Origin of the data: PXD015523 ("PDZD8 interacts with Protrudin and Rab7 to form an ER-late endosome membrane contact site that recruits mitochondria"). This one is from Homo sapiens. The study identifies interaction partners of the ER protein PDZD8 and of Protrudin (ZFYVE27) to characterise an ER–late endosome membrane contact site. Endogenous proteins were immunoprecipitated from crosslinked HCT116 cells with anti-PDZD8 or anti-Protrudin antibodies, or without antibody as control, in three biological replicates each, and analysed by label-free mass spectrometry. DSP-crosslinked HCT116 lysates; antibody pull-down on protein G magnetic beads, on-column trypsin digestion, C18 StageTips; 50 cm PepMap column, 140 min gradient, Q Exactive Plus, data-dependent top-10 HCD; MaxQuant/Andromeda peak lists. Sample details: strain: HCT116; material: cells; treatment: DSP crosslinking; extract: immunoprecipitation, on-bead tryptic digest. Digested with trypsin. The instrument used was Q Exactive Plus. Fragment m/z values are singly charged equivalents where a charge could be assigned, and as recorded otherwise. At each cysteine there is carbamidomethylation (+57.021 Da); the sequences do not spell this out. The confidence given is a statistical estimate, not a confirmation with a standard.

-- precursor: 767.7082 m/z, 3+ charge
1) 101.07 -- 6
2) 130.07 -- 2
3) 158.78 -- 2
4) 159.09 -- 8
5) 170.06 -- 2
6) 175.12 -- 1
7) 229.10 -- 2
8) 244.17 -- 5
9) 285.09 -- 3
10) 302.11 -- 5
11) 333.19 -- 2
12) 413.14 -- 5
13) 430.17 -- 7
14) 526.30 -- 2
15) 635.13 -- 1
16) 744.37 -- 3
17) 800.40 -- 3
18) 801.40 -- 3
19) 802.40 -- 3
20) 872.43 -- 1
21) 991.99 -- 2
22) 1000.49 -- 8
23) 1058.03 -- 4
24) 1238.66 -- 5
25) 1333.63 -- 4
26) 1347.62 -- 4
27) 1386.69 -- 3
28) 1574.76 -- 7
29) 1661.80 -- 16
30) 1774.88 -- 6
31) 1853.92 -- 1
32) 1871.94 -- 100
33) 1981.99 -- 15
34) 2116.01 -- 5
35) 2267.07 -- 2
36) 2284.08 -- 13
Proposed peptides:
1. WDQPISSTQESGRLEAGGASPK, 90%
Modifications: none
Formula: C97H153N29O36
Precursor mass error: -0.2 ppm
Matched intensity: 78%
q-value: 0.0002
Protein's organism: Homo sapiens
Precursor neutral mass: 2300.103 Da
Residues whose order the peaks leave open: Q9-S20, P21-K22
Annotation:
1) 101.07 -- 6 "immonium Q"
2) 130.07 -- 2 "unassigned"
3) 158.78 -- 2 "unassigned"
4) 159.09 -- 8 "immonium W"
5) 170.06 -- 2 "unassigned"
6) 175.12 -- 1 "unassigned"
7) 229.10 -- 2 "unassigned"
8) 244.17 -- 5 "y2"
9) 285.09 -- 3 "unassigned"
10) 302.11 -- 5 "b2"
11) 333.19 -- 2 "unassigned"
12) 413.14 -- 5 "b3-NH3"
13) 430.17 -- 7 "b3"
14) 526.30 -- 2 "unassigned"
15) 635.13 -- 1 "unassigned"
16) 744.37 -- 3 "y15++"
17) 800.40 -- 3 "unassigned"
18) 801.40 -- 3 "unassigned"
19) 802.40 -- 3 "unassigned"
20) 872.43 -- 1 "unassigned"
21) 991.99 -- 2 "y20-NH3++"
22) 1000.49 -- 8 "y20++"
23) 1058.03 -- 4 "y21++"
24) 1238.66 -- 5 "unassigned"
25) 1333.63 -- 4 "unassigned"
26) 1347.62 -- 4 "unassigned"
27) 1386.69 -- 3 "y14"
28) 1574.76 -- 7 "y16"
29) 1661.80 -- 16 "y17"
30) 1774.88 -- 6 "y18"
31) 1853.92 -- 1 "y19-H2O"
32) 1871.94 -- 100 "y19"
33) 1981.99 -- 15 "y20-H2O"
34) 2116.01 -- 5 "unassigned"
35) 2267.07 -- 2 "unassigned"
36) 2284.08 -- 13 "unassigned"